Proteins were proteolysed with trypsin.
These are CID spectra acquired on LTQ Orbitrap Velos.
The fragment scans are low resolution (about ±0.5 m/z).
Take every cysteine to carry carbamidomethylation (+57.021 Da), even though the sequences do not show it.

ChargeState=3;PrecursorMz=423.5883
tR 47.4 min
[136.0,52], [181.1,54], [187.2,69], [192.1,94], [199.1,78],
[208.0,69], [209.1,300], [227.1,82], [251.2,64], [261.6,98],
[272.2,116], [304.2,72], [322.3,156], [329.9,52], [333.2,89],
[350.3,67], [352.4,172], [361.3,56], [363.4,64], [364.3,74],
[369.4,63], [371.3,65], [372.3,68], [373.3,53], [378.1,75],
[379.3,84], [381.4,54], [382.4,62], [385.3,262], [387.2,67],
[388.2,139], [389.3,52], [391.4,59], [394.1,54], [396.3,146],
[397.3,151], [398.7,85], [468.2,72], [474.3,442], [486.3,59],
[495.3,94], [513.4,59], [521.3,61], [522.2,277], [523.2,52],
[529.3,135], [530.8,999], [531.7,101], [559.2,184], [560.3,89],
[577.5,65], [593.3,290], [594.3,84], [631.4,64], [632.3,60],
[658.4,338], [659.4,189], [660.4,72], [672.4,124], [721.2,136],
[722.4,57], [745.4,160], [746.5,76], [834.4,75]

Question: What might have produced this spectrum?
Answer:
1. AHLLLQAHLSR(+10) | very high, 99%

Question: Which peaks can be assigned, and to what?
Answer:
272.2	y2 +SR(+10)
385.3	y3 +L
522.2	y4 +H
261.6	y4(2+)
593.3	y5 +A
721.2	y6 +Q
361.3	y6(2+)
834.4	y7 +L
474.3	y8(2+) +L
530.8	y9(2+) +L
209.1	b2 +AH
322.3	b3 +L
333.2	b9(3+)
352.4	y6-H2O(2+)
304.2	b3-H2O
658.4	b6-H2O
181.1	a2
523.2	y4 isotope
594.3	y5 isotope
659.4	b6-H2O isotope
722.4	y6 isotope

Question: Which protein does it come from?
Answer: Activating signal cointegrator 1 complex subunit 3 (ASCC3, Q8N3C0), residues 1891 to 1901.

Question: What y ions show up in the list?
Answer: y2, y3, y4, y5, y6, y7, y8 and y9.